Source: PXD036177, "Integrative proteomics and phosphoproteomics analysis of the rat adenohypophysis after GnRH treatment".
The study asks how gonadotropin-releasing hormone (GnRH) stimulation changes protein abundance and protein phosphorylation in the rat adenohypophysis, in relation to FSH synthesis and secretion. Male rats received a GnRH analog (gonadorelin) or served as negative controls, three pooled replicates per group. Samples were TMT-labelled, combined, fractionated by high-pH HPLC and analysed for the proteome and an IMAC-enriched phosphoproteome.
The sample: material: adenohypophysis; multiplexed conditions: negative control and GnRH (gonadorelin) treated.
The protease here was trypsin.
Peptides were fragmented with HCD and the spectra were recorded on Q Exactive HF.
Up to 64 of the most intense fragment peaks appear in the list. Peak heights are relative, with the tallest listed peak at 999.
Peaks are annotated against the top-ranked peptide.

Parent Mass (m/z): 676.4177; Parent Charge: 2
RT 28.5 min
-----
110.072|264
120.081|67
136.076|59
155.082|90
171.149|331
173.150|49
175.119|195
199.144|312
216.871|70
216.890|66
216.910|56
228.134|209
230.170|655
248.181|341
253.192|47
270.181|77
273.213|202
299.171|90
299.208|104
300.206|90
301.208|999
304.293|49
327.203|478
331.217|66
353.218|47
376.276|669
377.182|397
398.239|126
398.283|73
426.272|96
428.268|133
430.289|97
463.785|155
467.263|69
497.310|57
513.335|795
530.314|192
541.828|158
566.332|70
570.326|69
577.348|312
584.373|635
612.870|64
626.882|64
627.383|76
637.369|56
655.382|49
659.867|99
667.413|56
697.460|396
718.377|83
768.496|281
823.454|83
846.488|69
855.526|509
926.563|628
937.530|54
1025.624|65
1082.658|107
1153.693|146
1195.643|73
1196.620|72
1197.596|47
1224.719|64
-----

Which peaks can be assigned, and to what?
376.276: y1 | 513.335: y2 | 584.373: y3 | 697.460: y4 | 768.496: y5 | 855.526: y6 | 428.268: y6²⁺ | 926.563: y7 | 463.785: y7²⁺ | 1025.624: y8 | 1082.658: y9 | 541.828: y9²⁺ | 1153.693: y10 | 577.348: y10²⁺ | 626.882: y11²⁺ | 199.144: b2 | 270.181: b3 | 327.203: b4 | 426.272: b5 | 497.310: b6 | 655.382: b8 | 566.332: b7-H2O | 637.369: b8-H2O | 171.149: a2 | 299.208: a4 | 627.383: a8 | 667.413: precursor-H2O²⁺ | 228.134: int(VAG) | 299.171: int(AGVA) | 110.072: immonium H | 230.170: cleaved tag

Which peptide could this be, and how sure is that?
1. VVAGVASALAHK[TMT6plex] | 0.99